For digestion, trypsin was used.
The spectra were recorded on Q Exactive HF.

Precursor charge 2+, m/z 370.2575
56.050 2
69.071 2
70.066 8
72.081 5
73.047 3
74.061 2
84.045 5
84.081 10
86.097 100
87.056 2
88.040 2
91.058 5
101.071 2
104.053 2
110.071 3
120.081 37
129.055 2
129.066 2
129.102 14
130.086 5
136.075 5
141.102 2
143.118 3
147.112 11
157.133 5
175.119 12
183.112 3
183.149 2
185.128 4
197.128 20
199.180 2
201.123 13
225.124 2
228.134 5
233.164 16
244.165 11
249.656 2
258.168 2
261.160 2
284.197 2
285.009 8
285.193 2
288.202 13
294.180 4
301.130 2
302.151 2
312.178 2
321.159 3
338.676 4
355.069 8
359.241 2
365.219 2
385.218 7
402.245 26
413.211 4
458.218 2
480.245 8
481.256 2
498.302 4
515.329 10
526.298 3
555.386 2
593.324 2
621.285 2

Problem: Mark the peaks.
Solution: 147.112 [y1 +K], 244.165 [y2 +P], 555.386 [y5 +LVV], 185.128 [b2 +IA], 129.102 [y1-H2O], 130.086 [y1-NH3], 157.133 [a2], 284.197 [int. ALV], 70.066 [immonium P], 72.081 [immonium V], 84.081 [immonium K-NH3], 86.097 [immonium L/I]

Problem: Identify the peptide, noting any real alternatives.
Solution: IALVVPK
Confidence: 0.85
Close rivals: anything else (prob. 0.15)

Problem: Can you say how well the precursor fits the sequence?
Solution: Against the calculated m/z of 370.2575, the error is +0.1 ppm.

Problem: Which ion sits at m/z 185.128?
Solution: m/z 185.128 is assigned as b2, that is, the first 2 residues (IA), charge 1+.

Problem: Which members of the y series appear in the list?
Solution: y1, y2 and y5.